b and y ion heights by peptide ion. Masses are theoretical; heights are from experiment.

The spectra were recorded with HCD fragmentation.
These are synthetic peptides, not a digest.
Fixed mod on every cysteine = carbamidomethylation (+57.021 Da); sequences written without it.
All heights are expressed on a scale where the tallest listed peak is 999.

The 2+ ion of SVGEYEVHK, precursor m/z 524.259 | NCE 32
147.113 41 y1
187.108 337 b2
244.129 62 b3
284.172 272 y2
338.177 30 y5 2+
373.172 18 b4
383.240 98 y3
402.698 6 y6 2+
431.209 145 y7 2+
480.743 52 y8 2+
512.283 58 y4
536.235 2 b5
665.278 4 b6
675.346 216 y5
764.346 1 b7
804.389 58 y6
861.410 999 y7
901.405 6 b8
960.479 6 y8

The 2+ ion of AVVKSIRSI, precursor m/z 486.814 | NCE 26
132.102 7 y1
171.113 471 b2
219.134 21 y2
270.181 146 b3
352.227 324 y6 2+
375.235 44 y3
377.750 93 b7 2+
398.276 25 b4
401.761 999 y7 2+
421.266 45 b8 2+
451.295 156 y8 2+
485.308 48 b5
488.319 132 y4
575.351 897 y5
598.392 7 b6
703.446 608 y6
754.493 5 b7
802.515 427 y7
901.583 5 y8

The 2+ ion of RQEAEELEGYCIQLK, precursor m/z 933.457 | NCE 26
147.113 649 y1
260.197 874 y2
388.255 632 y3
414.210 274 b3
501.340 349 y4
614.289 504 b5
683.291 360 b11 2+
739.833 352 b12 2+
803.862 339 b13 2+
856.416 534 b7
860.404 546 b14 2+
881.455 390 y7
985.458 946 b8
1042.480 453 b9
1205.543 862 b10
1365.574 661 b11
1478.658 999 b12
1606.717 658 b13
1719.801 585 b14

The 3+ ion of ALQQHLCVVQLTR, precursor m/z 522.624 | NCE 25
175.119 34 y1
185.128 238 b2
259.158 22 y4 2+
276.167 62 y2
308.692 76 y5 2+
313.187 34 b3
389.251 148 y3
426.213 111 b7 2+
438.242 23 y7 2+
475.747 143 b8 2+
494.784 10 y8 2+
517.309 448 y4
525.282 43 b9 2+
563.313 170 y9 2+
578.305 24 b5
589.311 7 b10 2+
616.378 257 y5
627.343 168 y10 2+
645.853 9 b11 2+
691.372 999 y11 2+
696.377 33 b12 2+
715.446 95 y6
747.914 143 y12 2+
851.419 74 b7
875.477 79 y7
950.488 164 b8
988.561 56 y8
1049.556 21 b9
1125.620 33 y9

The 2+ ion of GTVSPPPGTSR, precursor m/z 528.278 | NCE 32
159.076 58 b2
175.119 88 y1
258.145 39 b3
259.140 40 y5 2+
262.151 6 y2
307.666 280 y6 2+
345.177 109 b4
356.193 587 y7 2+
399.709 41 y8 2+
420.220 12 y4
517.273 179 y5
614.326 412 y6
693.357 27 b8
711.378 999 y7
798.410 429 y8
897.479 43 y9

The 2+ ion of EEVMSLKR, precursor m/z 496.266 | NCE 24
175.119 189 y1
259.092 606 b2
303.214 113 y2
317.689 159 y5 2+
358.161 235 b3
367.223 566 y6 2+
416.298 146 y3
431.744 172 y7 2+
489.201 20 b4
503.330 722 y4
634.370 999 y5
733.439 748 y6
862.482 53 y7

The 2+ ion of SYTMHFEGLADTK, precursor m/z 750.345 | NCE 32
147.113 254 y1
248.160 999 y2
251.103 312 b2
352.150 431 b3
363.187 170 y3
434.225 175 y4
483.191 14 b4
509.254 401 y9 2+
547.309 39 y5
574.774 107 y10 2+
604.330 272 y6
620.250 289 b5
625.298 266 y11 2+
706.829 55 y12 2+
733.373 297 y7
767.318 186 b6
880.441 647 y8
896.361 174 b7
953.382 167 b8
1017.500 503 y9
1066.466 175 b9
1137.503 86 b10
1148.541 165 y10
1249.588 150 y11
1252.530 295 b11
1353.578 24 b12

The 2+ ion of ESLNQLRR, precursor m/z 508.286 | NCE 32
175.119 889 y1
217.082 161 b2
286.685 47 y4 2+
330.166 18 b3
331.220 37 y2
343.706 55 y5 2+
400.248 143 y6 2+
443.764 999 y7 2+
444.209 22 b4
572.267 35 b5
572.363 48 y4
685.352 24 b6
686.406 73 y5
799.490 25 y6
841.453 418 b7

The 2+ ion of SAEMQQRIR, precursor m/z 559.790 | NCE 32
159.076 695 b2
175.119 780 y1
288.119 568 b3
288.203 179 y2
350.714 78 y5 2+
416.235 999 y6 2+
419.159 127 b4
444.304 70 y3
480.756 275 y7 2+
516.274 84 y8 2+
700.421 96 y5
831.378 244 b7
944.462 440 b8

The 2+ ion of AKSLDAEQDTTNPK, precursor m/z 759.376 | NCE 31
200.139 463 b2
244.166 477 y2
287.171 160 b3
358.208 94 y3
400.255 93 b4
515.282 269 b5
560.304 153 y5
586.320 121 b6
675.331 154 y6
715.362 170 b7
723.857 186 y13 2+
803.389 152 y7
932.432 238 y8
1003.469 456 y9
1118.496 651 y10
1231.580 345 y11
1274.586 250 b12
1318.612 999 y12

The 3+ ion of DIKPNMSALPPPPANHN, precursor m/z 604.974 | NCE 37
133.061 999 y1
229.118 470 b2
270.120 91 y2
325.156 267 y6 2+
357.213 87 b3
373.683 305 y7 2+
422.209 229 y8 2+
552.253 384 y5
568.309 86 b5
649.305 756 y6
715.379 133 b14 2+
746.358 515 y7
786.381 96 b7
843.411 330 y8
857.419 142 b8

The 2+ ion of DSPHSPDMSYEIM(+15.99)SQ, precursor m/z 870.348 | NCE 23
147.076 416 y1
234.108 999 y2
381.144 836 y3
437.178 93 b4
494.228 258 y4
524.210 170 b5
623.271 127 y5
623.738 274 b11 2+
680.280 192 b12 2+
736.290 82 b7
753.797 315 b13 2+
769.319 248 y13 2+
786.334 75 y6
867.330 188 b8
873.366 87 y7
954.362 146 b9
1117.426 128 b10
1246.468 444 b11
1359.552 411 b12
1506.588 153 b13

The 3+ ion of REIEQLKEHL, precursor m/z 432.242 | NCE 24
132.102 201 y1
263.653 21 y4 2+
264.642 31 b4 2+
269.161 62 y2
286.151 39 b2
320.195 47 y5 2+
328.672 42 b5 2+
384.224 75 y6 2+
385.214 12 b6 2+
398.203 74 y3
399.235 156 b3
448.745 16 y7 2+
449.261 9 b7 2+
505.287 42 y8 2+
513.783 82 b8 2+
526.298 192 y4
528.278 278 b4
569.809 9 y9 2+
582.312 999 b9 2+
639.382 108 y5
656.336 152 b5
767.441 22 y6
769.420 43 b6
896.484 5 y7
897.515 14 b7
1009.568 6 y8
1026.558 7 b8

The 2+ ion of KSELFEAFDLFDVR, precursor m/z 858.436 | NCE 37
175.119 179 y1
216.134 45 b2
274.187 999 y2
345.177 52 b3
389.214 33 y3
458.261 28 b4
534.256 2 b9 2+
536.283 27 y4
605.329 17 b5
649.367 229 y5
734.372 12 b6
764.394 46 y6
805.409 11 b7
911.462 62 y7
952.477 3 b8
982.499 122 y8
1067.504 12 b9
1111.542 101 y9
1180.589 2 b10
1258.610 118 y10
1371.694 47 y11
1442.684 2 b12
1500.737 20 y12
1587.769 39 y13